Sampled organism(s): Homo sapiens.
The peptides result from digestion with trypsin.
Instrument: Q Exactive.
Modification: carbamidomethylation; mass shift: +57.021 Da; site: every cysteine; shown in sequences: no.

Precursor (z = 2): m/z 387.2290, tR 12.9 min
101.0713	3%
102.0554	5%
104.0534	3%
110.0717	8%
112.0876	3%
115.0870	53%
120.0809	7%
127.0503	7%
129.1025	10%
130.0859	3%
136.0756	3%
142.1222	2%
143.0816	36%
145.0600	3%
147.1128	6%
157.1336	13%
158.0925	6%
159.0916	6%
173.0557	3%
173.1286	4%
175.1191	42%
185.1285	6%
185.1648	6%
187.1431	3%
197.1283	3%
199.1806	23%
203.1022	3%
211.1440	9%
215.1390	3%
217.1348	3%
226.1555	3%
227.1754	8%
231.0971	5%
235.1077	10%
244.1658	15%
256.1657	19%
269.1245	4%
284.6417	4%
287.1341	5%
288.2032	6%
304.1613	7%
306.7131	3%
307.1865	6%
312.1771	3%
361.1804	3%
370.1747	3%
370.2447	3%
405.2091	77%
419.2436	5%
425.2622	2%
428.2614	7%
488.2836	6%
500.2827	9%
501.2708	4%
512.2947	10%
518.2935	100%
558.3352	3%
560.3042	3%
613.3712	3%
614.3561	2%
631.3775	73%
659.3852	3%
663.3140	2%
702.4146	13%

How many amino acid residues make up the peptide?
7 amino acid residues.

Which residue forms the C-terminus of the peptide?
Arginine, symbol R.

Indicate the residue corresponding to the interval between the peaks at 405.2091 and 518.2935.
Gap of 113.0844 observed, consistent with residue mass 113.0841 for leucine or isoleucine (L/I).

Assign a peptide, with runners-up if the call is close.
AALLTER
Estimated probability: 0.99
Other candidates: -

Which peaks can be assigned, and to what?
  102.0554 E immonium
  112.0876 R-NH3 immonium
  115.0870 a2
  143.0816 b2
  157.1336 internal AL-CO
  158.0925 y1-NH3
  175.1191 y1
  185.1285 internal AL
  187.1431 internal LT-CO
  197.1283 internal LT-H2O
  199.1806 internal LL-CO
  203.1022 internal TE-CO
  215.1390 internal LT
  227.1754 internal LL
  231.0971 internal TE
  256.1657 b3
  287.1341 y2-NH3
  304.1613 y2
  307.1865 y5-H2O++
  405.2091 y3
  500.2827 y4-H2O
  501.2708 y4-NH3
  518.2935 y4
  613.3712 y5-H2O
  614.3561 y5-NH3
  631.3775 y5
  702.4146 y6